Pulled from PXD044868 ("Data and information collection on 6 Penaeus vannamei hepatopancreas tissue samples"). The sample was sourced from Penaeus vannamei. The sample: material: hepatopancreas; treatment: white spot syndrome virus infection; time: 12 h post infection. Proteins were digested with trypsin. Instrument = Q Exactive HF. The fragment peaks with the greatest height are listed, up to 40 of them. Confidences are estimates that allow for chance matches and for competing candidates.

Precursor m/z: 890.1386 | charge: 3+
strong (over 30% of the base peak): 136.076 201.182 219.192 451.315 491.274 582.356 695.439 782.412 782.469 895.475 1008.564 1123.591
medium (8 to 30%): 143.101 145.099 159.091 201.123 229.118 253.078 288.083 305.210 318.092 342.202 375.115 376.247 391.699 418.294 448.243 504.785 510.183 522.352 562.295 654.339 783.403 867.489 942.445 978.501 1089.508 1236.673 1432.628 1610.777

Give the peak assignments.
imm(Y) = 136.08, internal IS = 201.12, internal ID = 229.12, internal DDG = 288.08, tag ion = 305.21, internal SDD = 318.09, internal LID = 342.20, internal SDDG = 375.12, b1 = 376.25, y1 = 451.32, b2 = 491.27, y2 = 582.36, b3 = 654.34, y3 = 695.44, y4 = 782.47, a5 = 867.49, b5 = 895.48, b6 = 1008.56, b7 = 1123.59, b8 = 1236.67, b12 = 1610.78

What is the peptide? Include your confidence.
(itraq8)-ADYQLIDISDDGYLSLMK(itraq8) [0.99]

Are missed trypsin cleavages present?
Zero missed sites.

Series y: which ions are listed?
y1, y2, y3 and y4.

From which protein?
Eukaryotic translation initiation factor 5A (C7M84_016357, M9WSX9), residues 89 to 106.